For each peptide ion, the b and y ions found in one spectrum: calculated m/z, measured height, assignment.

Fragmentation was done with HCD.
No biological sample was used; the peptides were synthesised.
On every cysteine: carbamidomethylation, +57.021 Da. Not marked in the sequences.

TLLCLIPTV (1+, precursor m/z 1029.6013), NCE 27
215.139 : 2 b2
316.187 : 19 y3
328.223 : 6 b3
429.271 : 10 y4
488.254 : 28 b4
601.338 : 100 b5
714.422 : 65 b6
811.475 : 2 b7

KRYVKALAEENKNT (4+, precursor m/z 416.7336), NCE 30
120.066 : 100 y1
234.108 : 8 y2
338.219 : 25 b5^2
353.882 : 10 b9^3
362.203 : 31 y3
373.737 : 52 b6^2
430.279 : 63 b7^2
465.798 : 98 b8^2
476.246 : 46 y4
515.623 : 12 b13^3
530.319 : 94 b9^2
547.335 : 31 b4
594.840 : 17 b10^2
605.289 : 25 y5
651.862 : 12 b11^2
675.430 : 27 b5
715.909 : 15 b12^2
746.467 : 27 b6

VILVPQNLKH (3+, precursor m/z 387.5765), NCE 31
156.077 : 46 y1
213.160 : 29 b2
284.172 : 6 y2
320.182 : 1 y5^2
326.244 : 4 b3
368.709 : 100 y6^2
397.256 : 3 y3
418.243 : 6 y7^2
511.299 : 10 y4
639.357 : 6 y5
736.410 : 50 y6
835.478 : 3 y7

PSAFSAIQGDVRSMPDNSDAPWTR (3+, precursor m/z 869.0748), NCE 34
175.119 : 35 y1
185.092 : 32 b2
256.129 : 34 b3
403.198 : 5 b4
559.299 : 13 y4
561.267 : 7 b6
630.336 : 100 y5
816.383 : 75 y14^2
832.395 : 4 y7
902.408 : 10 y16^2
946.438 : 34 y8
966.437 : 20 y17^2
1022.979 : 15 y18^2
1023.963 : 17 b20^2
1058.497 : 18 y19^2
1102.013 : 28 y20^2
1158.517 : 18 y10
1175.548 : 14 y21^2
1211.066 : 11 y22^2
1376.590 : 7 y12

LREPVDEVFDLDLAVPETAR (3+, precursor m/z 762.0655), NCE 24
175.119 : 2 y1
246.156 : 1 y2
270.192 : 2 b2
287.153 : 13 y5^2
336.687 : 3 y6^2
347.204 : 3 y3
399.235 : 2 b3
420.217 : 3 b7^2
469.751 : 5 b8^2
476.246 : 1 y4
543.285 : 2 b9^2
573.299 : 100 y5
595.356 : 4 b5
600.798 : 18 b10^2
657.340 : 10 b11^2
672.367 : 49 y6
710.383 : 3 b6
714.854 : 37 b12^2
743.405 : 50 y7
771.396 : 15 b13^2
806.914 : 24 b14^2
839.426 : 11 b7
856.489 : 11 y8
938.494 : 16 b8
971.516 : 20 y9
1084.600 : 2 y10
1085.563 : 6 b9
1199.627 : 5 y11
1200.589 : 11 b10
1313.674 : 2 b11
1346.695 : 2 y12
1428.701 : 8 b12
1612.822 : 2 b14
1711.890 : 2 b15

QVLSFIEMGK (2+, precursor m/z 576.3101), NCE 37
147.113 : 63 y1
204.134 : 71 y2
228.134 : 26 b2
289.154 : 2 y5^2
335.175 : 100 y3
341.218 : 8 b3
464.217 : 64 y4
512.281 : 5 y9^2
577.301 : 46 y5
724.370 : 34 y6
811.402 : 53 y7
924.486 : 35 y8
1023.554 : 3 y9

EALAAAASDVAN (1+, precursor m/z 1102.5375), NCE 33
133.061 : 5 y1
201.087 : 44 b2
204.098 : 13 y2
303.166 : 4 y3
314.171 : 51 b3
385.208 : 57 b4
418.193 : 2 y4
456.245 : 92 b5
505.225 : 2 y5
527.282 : 100 b6
576.262 : 3 y6
598.320 : 39 b7
647.299 : 2 y7
685.352 : 7 b8
800.378 : 14 b9
899.447 : 2 b10

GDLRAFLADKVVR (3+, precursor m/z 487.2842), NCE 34
173.056 : 5 b2
175.119 : 34 y1
251.179 : 31 y4^2
274.187 : 42 y2
308.692 : 26 y5^2
330.677 : 12 b6^2
344.211 : 28 y6^2
373.256 : 100 y3
387.219 : 5 b7^2
400.753 : 9 y7^2
442.241 : 11 b4
474.287 : 2 y8^2
501.351 : 69 y4
509.806 : 5 y9^2
513.278 : 15 b5
587.856 : 5 y10^2
593.833 : 3 b11^2
616.378 : 75 y5
644.398 : 9 y11^2
660.346 : 66 b6
687.415 : 60 y6
773.430 : 34 b7
800.499 : 8 y7
844.468 : 12 b8
959.495 : 17 b9

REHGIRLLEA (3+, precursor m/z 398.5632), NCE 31
212.109 : 27 b3^2
219.098 : 1 y2
240.619 : 7 b4^2
286.151 : 21 b2
375.212 : 100 b6^2
431.754 : 58 b7^2
480.231 : 9 b4
488.296 : 77 b8^2
552.817 : 52 b9^2
593.315 : 4 b5
601.367 : 7 y5
714.451 : 3 y6
771.472 : 14 y7

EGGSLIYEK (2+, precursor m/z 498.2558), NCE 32
147.113 : 34 y1
187.071 : 3 b2
276.155 : 33 y2
333.197 : 2 y5^2
439.219 : 100 y3
552.303 : 68 y4
665.387 : 25 y5
752.419 : 6 y6
809.440 : 9 y7
866.462 : 7 y8

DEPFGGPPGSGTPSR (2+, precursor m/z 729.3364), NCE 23
245.077 : 3 b2
342.130 : 3 b3
359.204 : 5 y3
428.220 : 10 y9^2
489.198 : 2 b4
517.273 : 2 y5
546.219 : 6 b5
603.241 : 7 b6
607.302 : 100 y13^2
758.379 : 4 y8
855.432 : 19 y9
912.453 : 11 y10
969.475 : 15 y11
1099.469 : 2 b12
1116.543 : 3 y12
1213.596 : 3 y13

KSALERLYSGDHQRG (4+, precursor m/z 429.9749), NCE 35
216.134 : 2 b2
232.140 : 10 y2
249.133 : 69 y4^2
306.646 : 10 y5^2
335.157 : 12 y6^2
360.199 : 58 y3
378.673 : 21 y7^2
396.867 : 6 y10^3
400.255 : 2 b4
439.881 : 3 y11^3
460.204 : 7 y8^2
477.576 : 28 y12^3
495.920 : 5 b13^3
497.258 : 59 y4
501.255 : 50 y13^3
516.747 : 3 y9^2
530.266 : 100 y14^3
594.797 : 14 y10^2
610.817 : 5 b11^2
612.285 : 10 y5
659.318 : 47 y11^2
669.306 : 17 y6
715.860 : 98 y12^2
743.376 : 4 b13^2
751.379 : 23 y13^2
756.338 : 25 y7
919.402 : 5 y8
1032.486 : 2 y9

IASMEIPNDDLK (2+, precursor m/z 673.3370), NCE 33
147.113 : 10 y1
185.128 : 25 b2
260.197 : 8 y2
272.160 : 15 b3
351.177 : 2 y6^2
375.224 : 5 y3
490.251 : 4 y4
532.244 : 7 b5
604.294 : 4 y5
701.346 : 100 y6
814.430 : 20 y7
943.473 : 15 y8
1074.514 : 6 y9
1161.546 : 17 y10
1232.583 : 7 y11

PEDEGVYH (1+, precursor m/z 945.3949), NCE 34
156.077 : 53 y1
227.103 : 16 b2
319.140 : 100 y2
342.130 : 76 b3
418.208 : 16 y3
471.172 : 33 b4
475.230 : 45 y4
528.194 : 54 b5
604.273 : 32 y5
627.262 : 92 b6
719.299 : 19 y6
790.325 : 47 b7